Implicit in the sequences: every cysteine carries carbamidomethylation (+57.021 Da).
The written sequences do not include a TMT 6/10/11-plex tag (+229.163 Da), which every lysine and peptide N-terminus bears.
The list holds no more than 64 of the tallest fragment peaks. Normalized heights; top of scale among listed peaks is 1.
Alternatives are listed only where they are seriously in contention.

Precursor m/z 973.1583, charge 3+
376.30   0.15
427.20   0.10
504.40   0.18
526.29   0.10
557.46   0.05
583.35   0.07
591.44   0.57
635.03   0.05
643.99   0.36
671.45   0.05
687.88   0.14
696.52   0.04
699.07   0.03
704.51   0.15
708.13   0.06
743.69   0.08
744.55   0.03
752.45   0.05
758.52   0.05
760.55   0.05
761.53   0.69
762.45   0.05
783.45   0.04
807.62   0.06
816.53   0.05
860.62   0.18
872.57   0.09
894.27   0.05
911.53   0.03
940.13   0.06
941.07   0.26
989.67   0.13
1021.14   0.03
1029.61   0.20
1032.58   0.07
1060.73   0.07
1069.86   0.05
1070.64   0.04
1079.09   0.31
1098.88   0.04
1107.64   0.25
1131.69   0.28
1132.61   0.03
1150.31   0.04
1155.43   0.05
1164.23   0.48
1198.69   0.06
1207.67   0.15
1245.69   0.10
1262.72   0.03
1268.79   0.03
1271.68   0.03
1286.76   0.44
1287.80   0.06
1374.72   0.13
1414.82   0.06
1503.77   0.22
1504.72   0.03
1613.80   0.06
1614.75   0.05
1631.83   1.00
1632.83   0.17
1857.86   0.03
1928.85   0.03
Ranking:
1. LDVNSNCVNEEQPEAEVGISQK - 0.99
Molecular formula: C116[13C]8H203N31[15N]2O45S; Error: -0.3 ppm; Intensity explained: 86%; Backbone bonds with an ion: 18 of 21; Source protein: Ankyrin repeat and MYND domain-containing protein 2 (ANKMY2, Q8IV38); Precursor neutral mass: 2916.453 Da; Order not shown by the fragments: L1-V3, P13-E14
Ions assigned: y1 at 376.30; y2 at 504.40; b3 at 557.46; y3 at 591.44; y10²⁺ at 643.99; b4 at 671.45; b10²⁺ at 687.88; y11-H2O²⁺ at 699.07; y4 at 704.51; y11²⁺ at 708.13; b11²⁺ at 752.45; b5 at 758.52; y5 at 761.53; y5 13C at 762.45; b12-H2O²⁺ at 807.62; b12²⁺ at 816.53; y6 at 860.62; b6 at 872.57; y14²⁺ at 894.27; y7 at 989.67; b16²⁺ at 1029.61; b7 at 1032.58; y8 at 1060.73; b17²⁺ at 1079.09; b18²⁺ at 1107.64; b8 at 1131.69; b8 13C at 1132.61; b19²⁺ at 1164.23; b20-H2O²⁺ at 1198.69; b20²⁺ at 1207.67; b9 at 1245.69; b21-H2O²⁺ at 1262.72; y10-H2O at 1268.79; b21²⁺ at 1271.68; y10 at 1286.76; y10 13C at 1287.80; b10 at 1374.72; y11 at 1414.82; b11 at 1503.77; b11 13C at 1504.72; b12-H2O at 1613.80; b12 at 1631.83; b12 13C at 1632.83; b14 at 1857.86; b15 at 1928.85

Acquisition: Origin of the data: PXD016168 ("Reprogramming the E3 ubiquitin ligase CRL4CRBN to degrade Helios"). The sample was obtained from Homo sapiens. Proteins were subjected to digestion with trypsin. Instrument and fragmentation method: Orbitrap Fusion Lumos, CID. Fragment masses are of low resolution, good to about 0.5 m/z.